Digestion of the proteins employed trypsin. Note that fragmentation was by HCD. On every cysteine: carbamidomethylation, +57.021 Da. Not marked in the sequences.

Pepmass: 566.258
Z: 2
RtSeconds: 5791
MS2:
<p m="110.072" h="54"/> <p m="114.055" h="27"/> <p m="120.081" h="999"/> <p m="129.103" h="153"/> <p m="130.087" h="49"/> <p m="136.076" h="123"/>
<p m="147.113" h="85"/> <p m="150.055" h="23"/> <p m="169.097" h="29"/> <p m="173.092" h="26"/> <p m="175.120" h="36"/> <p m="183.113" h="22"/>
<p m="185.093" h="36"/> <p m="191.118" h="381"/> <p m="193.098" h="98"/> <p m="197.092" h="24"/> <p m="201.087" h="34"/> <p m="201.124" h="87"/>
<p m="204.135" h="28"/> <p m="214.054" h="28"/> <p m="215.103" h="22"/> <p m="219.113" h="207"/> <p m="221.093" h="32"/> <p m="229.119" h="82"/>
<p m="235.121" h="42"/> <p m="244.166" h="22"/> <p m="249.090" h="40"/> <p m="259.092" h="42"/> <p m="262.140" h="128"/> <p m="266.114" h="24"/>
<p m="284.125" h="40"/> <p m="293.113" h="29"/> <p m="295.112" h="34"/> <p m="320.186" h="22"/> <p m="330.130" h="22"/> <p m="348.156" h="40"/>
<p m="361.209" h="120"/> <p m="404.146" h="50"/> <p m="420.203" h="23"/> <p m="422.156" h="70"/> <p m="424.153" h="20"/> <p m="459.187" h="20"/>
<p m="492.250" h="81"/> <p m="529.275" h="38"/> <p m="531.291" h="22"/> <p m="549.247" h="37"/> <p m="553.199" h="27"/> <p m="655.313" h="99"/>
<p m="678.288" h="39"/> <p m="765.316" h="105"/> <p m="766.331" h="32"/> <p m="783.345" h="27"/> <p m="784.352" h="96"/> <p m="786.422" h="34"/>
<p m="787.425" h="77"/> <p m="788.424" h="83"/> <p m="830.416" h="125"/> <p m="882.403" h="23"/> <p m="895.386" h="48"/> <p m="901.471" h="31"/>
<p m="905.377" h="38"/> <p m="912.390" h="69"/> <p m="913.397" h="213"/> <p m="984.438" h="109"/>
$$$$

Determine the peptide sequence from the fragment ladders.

Precursor (2+) at m/z 566.258: neutral mass 1130.501 Da.

From the C-terminus, the y series, with water plus one proton (19.018) as its origin:
y1 147.113: +128.095 = K
y2 262.140: +115.027 = D
y3 361.209: +99.069 = V
y4 492.250: +131.041 = M
y5 655.313: +163.063 = Y
y6 784.352: +129.039 = E
y7 913.397: +129.045 = E
y8 984.438: +71.041 = A
Last y -> MH+ (whole peptide): 147.07 = F

In the b series, reading runs from the N-terminus and begins at a proton (1.007):
b2 219.113: +218.106 = perhaps A + F (order unknown)
b3 348.156: +129.043 = E

We match the spectrum to FAEEYMVDK, calculated mass 1130.495 Da.

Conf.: 98%
Annotated peaks: {"120.08": "immonium F", "129.10": "y1-18", "130.09": "y1-17", "136.08": "immonium Y", "147.11": "y1", "173.09": "internal-AE-28", "191.12": "a2", "201.09": "internal-AE", "215.10": "internal-VD", "219.11": "b2", "259.09": "internal-EE", "262.14": "y2", "293.11": "internal-EY", "295.11": "internal-YM", "330.13": "internal-AEE", "348.16": "b3", "361.21": "y3", "404.15": "internal-EEY-18", "422.16": "internal-EEY", "424.15": "internal-EYM", "459.19": "b4-18", "492.25": "y4", "553.20": "internal-EEYM", "655.31": "y5", "784.35": "y6", "895.39": "y7-18", "913.40": "y7", "984.44": "y8"}